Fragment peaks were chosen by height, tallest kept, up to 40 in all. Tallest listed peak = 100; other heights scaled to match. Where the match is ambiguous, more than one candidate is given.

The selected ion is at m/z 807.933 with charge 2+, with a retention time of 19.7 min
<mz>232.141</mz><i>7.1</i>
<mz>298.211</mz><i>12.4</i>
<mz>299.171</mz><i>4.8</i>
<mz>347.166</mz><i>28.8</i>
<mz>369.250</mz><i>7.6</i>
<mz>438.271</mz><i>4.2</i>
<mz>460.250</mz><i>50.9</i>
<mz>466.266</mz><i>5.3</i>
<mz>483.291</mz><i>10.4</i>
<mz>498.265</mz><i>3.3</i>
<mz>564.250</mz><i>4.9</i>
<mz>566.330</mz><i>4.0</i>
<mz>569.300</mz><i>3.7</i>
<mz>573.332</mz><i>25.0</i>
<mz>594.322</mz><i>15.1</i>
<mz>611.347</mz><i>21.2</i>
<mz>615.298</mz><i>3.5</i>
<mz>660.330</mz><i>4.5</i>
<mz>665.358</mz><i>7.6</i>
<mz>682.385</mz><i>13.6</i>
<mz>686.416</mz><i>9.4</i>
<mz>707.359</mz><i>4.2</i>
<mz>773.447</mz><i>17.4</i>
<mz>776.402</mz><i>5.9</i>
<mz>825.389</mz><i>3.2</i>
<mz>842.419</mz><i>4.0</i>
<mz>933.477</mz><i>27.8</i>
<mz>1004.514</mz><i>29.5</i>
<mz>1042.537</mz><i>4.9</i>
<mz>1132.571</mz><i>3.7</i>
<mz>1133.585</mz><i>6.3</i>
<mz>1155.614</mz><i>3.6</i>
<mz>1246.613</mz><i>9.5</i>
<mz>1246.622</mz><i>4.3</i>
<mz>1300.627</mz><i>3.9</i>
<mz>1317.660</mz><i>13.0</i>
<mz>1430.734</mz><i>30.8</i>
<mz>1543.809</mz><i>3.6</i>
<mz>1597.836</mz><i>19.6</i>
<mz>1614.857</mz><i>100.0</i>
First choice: ALLANQAC(cam)SLILN(deam)GR
Conf.: firm, 99%
Other candidates: none close
Elemental formula: C68H119N21O22S
Matched intensity: 88%
Bonds covered: 13 of 14
Taxon: Akkermansia muciniphila
Order taken from the database: G14-R15
What each peak is: 232.141 y_2, 298.211 b_3, 299.171 int LAN, 347.166 y_3, 369.250 b_4, 460.250 y_4, 466.266 b_5-NH3, 483.291 b_5, 573.332 y_5, 594.322 b_6-NH3, 611.347 b_6, 615.298 y_11-NH3^2, 665.358 b_7-NH3, 682.385 b_7, 686.416 y_6, 707.359 y_13-NH3^2, 773.447 y_7, 825.389 b_8-NH3, 842.419 b_8, 933.477 y_8, 1004.514 y_9, 1042.537 b_10, 1132.571 y_10, 1155.614 b_11, 1246.622 y_11, 1300.627 y_12-NH3, 1317.660 y_12, 1430.734 y_13, 1543.809 y_14, 1614.857 p

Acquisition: Sample: Akkermansia muciniphila ATCC BAA-835. Experimental condition: strain: ATCC BAA-835; treatment: monoculture; medium: BHI base medium; material: cell pellet; time: 24 h. The sample was digested using trypsin. The mass spectrometer used for acquisition was timsTOF Pro.